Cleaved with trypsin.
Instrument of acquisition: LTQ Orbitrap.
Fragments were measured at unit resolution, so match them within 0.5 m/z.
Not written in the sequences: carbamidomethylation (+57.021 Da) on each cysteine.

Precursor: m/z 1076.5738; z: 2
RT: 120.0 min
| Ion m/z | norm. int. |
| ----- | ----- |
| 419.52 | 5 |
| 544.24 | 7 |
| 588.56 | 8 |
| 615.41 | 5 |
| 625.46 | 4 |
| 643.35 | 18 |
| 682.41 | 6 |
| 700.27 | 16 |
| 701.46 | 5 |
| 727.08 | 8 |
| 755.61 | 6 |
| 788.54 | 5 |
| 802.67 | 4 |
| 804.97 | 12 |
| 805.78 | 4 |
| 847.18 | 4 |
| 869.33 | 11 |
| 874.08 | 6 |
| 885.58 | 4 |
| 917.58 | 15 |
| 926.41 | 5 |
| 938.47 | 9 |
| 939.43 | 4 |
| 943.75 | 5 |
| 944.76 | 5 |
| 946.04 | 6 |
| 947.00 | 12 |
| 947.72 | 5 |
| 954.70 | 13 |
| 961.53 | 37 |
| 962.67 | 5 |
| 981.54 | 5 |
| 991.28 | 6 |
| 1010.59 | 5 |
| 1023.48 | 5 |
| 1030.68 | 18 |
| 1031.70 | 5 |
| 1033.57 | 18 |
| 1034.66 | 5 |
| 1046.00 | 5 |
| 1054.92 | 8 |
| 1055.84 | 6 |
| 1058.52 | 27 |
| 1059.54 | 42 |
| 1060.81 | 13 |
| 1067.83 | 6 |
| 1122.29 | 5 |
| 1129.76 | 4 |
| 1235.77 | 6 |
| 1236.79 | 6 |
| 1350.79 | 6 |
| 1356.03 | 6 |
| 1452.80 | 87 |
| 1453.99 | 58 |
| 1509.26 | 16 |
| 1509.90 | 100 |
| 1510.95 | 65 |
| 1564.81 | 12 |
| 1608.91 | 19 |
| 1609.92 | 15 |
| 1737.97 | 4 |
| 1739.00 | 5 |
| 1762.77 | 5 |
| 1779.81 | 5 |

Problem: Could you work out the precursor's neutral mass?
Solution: A neutral mass of 2151.133 Da follows from (m/z − 1.00728) × 2.

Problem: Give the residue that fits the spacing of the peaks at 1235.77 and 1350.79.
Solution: gap=115.02; residue=aspartate (D); residue mass=115.03

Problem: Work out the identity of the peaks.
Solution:
544.24	b5
588.56	y5
615.41	a6
625.46	b6-18
643.35	b6
682.41	b7-18
700.27	b7
701.46	y6
727.08	y13^2
755.61	y14^2
802.67	y7
804.97	y15^2
917.58	y8
954.70	y18^2
1023.48	b10
1030.68	y9
1031.70	y9+i
1067.83	precursor-18^2
1129.76	y10
1235.77	b12
1236.79	b12+i
1350.79	b13
1452.80	y13
1453.99	y13+i
1509.90	y14
1510.95	y14+i
1564.81	b15
1608.91	y15
1609.92	y15+i
1737.97	y16
1739.00	y16+i
1779.81	b17

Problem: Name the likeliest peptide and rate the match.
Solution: DEGLEVGPPEVLDTLSQLLK
ID confidence: 99%

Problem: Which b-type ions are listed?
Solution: b5, b6, b7, b10, b12, b13, b15 and b17.

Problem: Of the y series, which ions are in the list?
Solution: y5, y6, y7, y8, y9, y10, y13, y14, y15, y16 and y18.